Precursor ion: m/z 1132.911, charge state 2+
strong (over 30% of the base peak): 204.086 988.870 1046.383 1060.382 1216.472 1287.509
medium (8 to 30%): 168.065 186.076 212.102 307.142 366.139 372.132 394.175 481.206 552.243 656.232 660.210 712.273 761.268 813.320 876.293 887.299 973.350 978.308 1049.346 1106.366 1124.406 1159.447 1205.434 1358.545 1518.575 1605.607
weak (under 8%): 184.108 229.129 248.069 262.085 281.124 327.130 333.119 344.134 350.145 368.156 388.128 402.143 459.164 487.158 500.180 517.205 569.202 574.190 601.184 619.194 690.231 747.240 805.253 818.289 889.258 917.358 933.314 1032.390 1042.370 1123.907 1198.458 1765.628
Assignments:
* 184.108 = int. PN-CO
* 212.102 = int. PN
* 248.069 = int. C(cam)S
* 262.085 = int. C(cam)T
* 307.142 = y2
* 327.130 = int. DPN
* 333.119 = int. TC(cam)A
* 372.132 = int. PNC(cam)
* 394.175 = y3
* 459.164 = int. PNC(cam)S
* 481.206 = y4
* 487.158 = int. DPNC(cam)
* 500.180 = b4
* 552.243 = y5
* 619.194 = int. PNC(cam)SC(cam)
* 660.210 = b5
* 690.231 = int. PNC(cam)SC(cam)A
* 712.273 = y6
* 747.240 = b6
* 813.320 = y7
* 889.258 = b7-H2O
* 973.350 = y8
* 978.308 = b8
* 988.870 = y18^2
* 1042.370 = y9-H2O
* 1046.383 = y19^2
* 1049.346 = b9
* 1060.382 = y9
* 1106.366 = b10
* 1123.907 = prec-H2O^2
* 1124.406 = prec-H2O^2 M+1
* 1159.447 = y10
* 1198.458 = y11-H2O
* 1205.434 = b11
* 1216.472 = y11
* 1287.509 = y12
* 1358.545 = y13
* 1518.575 = y14
* 1605.607 = y15
* 1765.628 = y16
First choice: (ac)-MDPNC(cam)SC(cam)AAGVSC(cam)TC(cam)ASSC(cam)K (secure, 99%)
Mods: acetylation on the N-terminus, carbamidomethylation on C5, carbamidomethylation on C7, carbamidomethylation on C13, carbamidomethylation on C15 and carbamidomethylation on C19; Theoretical neutral mass: 2263.8095 Da; Explained intensity: 78%

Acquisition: The peptides come from proteins digested with trypsin. The peptide ions were fragmented by HCD.